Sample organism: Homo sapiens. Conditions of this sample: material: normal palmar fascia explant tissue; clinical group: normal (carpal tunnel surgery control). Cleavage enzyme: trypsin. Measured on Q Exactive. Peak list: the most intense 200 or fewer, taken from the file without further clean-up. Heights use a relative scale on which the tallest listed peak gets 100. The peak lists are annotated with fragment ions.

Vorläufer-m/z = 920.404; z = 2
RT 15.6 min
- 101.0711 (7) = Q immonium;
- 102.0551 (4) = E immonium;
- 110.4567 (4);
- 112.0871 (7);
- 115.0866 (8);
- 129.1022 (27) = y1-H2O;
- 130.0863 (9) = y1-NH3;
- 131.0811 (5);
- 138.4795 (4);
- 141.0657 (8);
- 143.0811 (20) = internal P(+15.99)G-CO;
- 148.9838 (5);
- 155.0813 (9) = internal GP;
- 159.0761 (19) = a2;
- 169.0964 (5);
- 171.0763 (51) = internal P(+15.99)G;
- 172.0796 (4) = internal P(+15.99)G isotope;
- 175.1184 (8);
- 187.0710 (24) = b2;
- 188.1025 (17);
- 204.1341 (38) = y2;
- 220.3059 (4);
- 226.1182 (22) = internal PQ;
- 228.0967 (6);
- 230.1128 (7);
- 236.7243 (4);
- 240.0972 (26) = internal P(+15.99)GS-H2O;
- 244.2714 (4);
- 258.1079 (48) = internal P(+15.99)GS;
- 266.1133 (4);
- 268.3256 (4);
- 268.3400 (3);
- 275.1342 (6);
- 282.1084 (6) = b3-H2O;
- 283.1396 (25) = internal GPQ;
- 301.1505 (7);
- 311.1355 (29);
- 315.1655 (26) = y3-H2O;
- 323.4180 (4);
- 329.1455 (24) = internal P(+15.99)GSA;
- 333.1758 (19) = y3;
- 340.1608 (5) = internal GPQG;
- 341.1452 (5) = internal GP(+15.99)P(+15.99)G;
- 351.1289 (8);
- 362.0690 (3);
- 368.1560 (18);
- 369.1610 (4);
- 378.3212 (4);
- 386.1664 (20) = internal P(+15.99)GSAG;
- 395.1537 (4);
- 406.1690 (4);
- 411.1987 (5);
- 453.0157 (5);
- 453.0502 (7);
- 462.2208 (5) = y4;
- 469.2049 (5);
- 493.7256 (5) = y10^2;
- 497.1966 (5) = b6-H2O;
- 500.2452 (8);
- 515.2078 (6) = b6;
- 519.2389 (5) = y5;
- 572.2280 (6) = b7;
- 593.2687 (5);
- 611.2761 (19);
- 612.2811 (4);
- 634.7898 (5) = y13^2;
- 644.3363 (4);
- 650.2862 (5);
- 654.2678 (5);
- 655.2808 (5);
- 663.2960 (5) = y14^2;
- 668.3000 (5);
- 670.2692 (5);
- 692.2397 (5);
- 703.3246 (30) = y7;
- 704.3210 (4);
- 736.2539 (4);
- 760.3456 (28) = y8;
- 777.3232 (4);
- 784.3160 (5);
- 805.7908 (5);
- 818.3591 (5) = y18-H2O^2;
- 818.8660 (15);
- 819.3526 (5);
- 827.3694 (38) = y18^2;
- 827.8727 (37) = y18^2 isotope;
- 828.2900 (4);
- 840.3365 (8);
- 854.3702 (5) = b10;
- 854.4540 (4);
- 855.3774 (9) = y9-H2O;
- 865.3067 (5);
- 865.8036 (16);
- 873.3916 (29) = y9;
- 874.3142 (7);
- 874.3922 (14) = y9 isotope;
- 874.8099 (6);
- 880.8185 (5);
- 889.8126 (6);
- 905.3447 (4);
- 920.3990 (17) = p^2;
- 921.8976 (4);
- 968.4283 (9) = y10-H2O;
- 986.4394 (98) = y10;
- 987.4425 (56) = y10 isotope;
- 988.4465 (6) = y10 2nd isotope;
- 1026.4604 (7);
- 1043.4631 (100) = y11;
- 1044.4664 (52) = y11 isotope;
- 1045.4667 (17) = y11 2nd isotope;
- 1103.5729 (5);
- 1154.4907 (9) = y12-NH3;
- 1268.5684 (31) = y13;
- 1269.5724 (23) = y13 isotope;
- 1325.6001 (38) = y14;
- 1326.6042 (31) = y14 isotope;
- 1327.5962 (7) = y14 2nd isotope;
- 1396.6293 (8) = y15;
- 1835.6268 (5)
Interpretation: GEP(+15.99)GSAGPQGP(+15.99)P(+15.99)GPSGEEGK
Reliability: 60%
Measured neutral mass: 1838.793 Da